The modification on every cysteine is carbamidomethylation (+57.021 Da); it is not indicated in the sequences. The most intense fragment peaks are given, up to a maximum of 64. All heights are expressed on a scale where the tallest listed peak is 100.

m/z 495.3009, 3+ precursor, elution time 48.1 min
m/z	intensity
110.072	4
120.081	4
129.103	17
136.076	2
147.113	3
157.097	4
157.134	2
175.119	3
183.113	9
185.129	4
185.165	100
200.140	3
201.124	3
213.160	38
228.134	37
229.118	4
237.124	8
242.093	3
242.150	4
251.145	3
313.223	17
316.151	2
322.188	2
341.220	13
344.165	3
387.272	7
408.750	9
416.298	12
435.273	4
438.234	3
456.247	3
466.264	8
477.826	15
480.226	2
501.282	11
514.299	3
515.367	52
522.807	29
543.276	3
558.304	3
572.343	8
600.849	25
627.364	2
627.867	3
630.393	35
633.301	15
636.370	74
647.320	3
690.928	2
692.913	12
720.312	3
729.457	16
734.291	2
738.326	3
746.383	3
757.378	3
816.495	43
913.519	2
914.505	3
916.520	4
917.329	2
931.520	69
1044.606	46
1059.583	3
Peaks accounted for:
mz,ion
147.113,y(1)+
416.298,y(3)+
515.367,y(4)+
630.393,y(5)+
729.457,y(6)+
816.495,y(7)+
408.750,y(7)++
931.520,y(8)+
466.264,y(8)++
1044.606,y(9)+
522.807,y(9)++
572.343,y(10)++
600.849,y(11)++
636.370,y(12)++
692.913,y(13)++
213.160,b(2)+
341.220,b(4)+
129.103,y(1)-H2O+
200.140,y(3)-NH3++
913.519,y(8)-H2O+
627.364,y(12)-H2O++
185.165,a(2)+
313.223,a(4)+
157.097,int GV
157.134,int LA-CO
185.129,int LA
201.124,int LD-CO
228.134,int AGV
229.118,int LD
242.150,int LAG
316.151,int LDS
627.867,y(12)-H2O++ M+1
Top hit: VLAGVLDSVDVRLK
Conf.: 0.99
Alternatives: -
Modifications: none; Theoretical neutral mass: 1482.8770 Da; Error: +2.6 ppm; From protein: Carbohydrate sulfotransferase 14 (CHST14, Q8NCH0); Protein positions: 168-181; Protein's organism: Homo sapiens; Precursor neutral mass: 1482.881 Da

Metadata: This one is from Homo sapiens. Proteolysis: trypsin. For these spectra the fragmentation method was HCD.